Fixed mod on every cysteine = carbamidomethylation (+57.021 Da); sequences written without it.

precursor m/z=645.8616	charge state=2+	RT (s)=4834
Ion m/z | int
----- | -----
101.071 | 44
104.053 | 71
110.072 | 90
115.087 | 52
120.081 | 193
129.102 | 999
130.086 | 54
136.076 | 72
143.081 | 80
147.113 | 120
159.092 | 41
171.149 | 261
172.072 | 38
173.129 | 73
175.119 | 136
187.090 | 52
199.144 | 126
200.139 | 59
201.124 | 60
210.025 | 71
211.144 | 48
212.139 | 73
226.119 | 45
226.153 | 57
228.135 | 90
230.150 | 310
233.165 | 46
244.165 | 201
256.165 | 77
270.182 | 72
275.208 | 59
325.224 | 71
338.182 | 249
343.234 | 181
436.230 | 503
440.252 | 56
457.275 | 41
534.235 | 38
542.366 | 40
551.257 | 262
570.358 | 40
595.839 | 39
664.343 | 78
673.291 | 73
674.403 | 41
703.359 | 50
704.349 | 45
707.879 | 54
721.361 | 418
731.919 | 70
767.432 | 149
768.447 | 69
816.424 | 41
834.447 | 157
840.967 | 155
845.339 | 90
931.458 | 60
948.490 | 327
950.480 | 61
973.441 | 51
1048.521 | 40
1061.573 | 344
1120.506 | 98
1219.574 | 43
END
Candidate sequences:
#1 TKINIGIN(deam)GFGR 99%
Mass error: -0.4 ppm
Protein: Glyceraldehyde-3-phosphate dehydrogenase (DPMN_123012, A0A9D4GTI0)
Protein positions: 2-13
Order not shown by the fragments: T1-K2, G9-G11
Peak assignments: 436.230: y4; 721.361: y7; 1061.573: y10; 948.490: y9; 230.150: b2; 551.257: y5; 120.081: imm F; 343.234: b3; 834.447: y8; 175.119: y1; 228.135: internal IN; 664.343: y6; 212.139: b2-H2O; 325.224: b3-H2O; 931.458: y9-NH3; 200.139: internal IN-CO; 440.252: b4-NH3; 457.275: b4; 570.358: b5; 542.366: a5; 534.235: y5-NH3

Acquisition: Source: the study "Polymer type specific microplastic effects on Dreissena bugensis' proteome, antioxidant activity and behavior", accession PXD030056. In terms of species, the sample is from Dreissena rostriformis bugensis. Sample details: material: digestive gland. The peptides come from proteins digested with trypsin. The instrument was Q Exactive HF-X.